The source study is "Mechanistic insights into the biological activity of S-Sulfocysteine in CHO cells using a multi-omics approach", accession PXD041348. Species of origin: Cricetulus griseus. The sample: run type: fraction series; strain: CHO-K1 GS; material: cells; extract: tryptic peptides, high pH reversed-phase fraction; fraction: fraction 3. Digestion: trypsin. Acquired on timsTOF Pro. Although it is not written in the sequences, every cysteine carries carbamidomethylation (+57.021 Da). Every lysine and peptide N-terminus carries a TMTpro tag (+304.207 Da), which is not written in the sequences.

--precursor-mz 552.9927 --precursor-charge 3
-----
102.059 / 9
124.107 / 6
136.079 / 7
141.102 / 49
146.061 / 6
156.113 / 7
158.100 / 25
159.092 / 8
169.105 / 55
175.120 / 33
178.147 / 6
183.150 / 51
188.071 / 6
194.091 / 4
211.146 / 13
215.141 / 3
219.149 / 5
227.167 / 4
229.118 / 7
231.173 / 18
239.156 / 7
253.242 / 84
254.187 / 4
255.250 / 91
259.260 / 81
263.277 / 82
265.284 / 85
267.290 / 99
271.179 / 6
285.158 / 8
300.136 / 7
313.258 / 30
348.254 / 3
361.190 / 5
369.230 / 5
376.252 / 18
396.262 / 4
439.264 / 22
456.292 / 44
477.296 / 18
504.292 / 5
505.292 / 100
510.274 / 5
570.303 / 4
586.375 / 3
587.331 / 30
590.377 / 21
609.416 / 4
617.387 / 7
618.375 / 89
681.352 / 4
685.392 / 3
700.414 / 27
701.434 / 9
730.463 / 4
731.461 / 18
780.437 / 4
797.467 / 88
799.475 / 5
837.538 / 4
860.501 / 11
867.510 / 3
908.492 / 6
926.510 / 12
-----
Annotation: 175.120: y1 +R, 456.292: y4 +PAI, 587.331: y5 +M, 700.414: y6 +L, 797.467: y7 +P, 926.510: y8 +E, 376.252: b1 +A, 505.292: b2 +E, 618.375: b3 +L, 731.461: b4 +L, 860.501: b5 +E, 271.179: y2-NH3, 439.264: y4-NH3, 570.303: y5-NH3, 780.437: y7-NH3, 908.492: y8-H2O, 348.254: a1, 477.296: a2, 590.377: a3, 300.136: int. MPA, 510.274: int. PLMPA
Putative IDs:
1. AELLEPLMPAIR (99%)
Mods: only the fixed ones; Molecular formula: C69[13C]7H130N16[15N]2O20S; Monoisotopic mass: 1655.9605 Da; Precursor error: -2.6 ppm; Backbone bonds with an ion: 9 of 11; Observed mass: 1655.956 Da; Termini: one end was not made by the enzyme; Residues the ladder does not order: P9-I11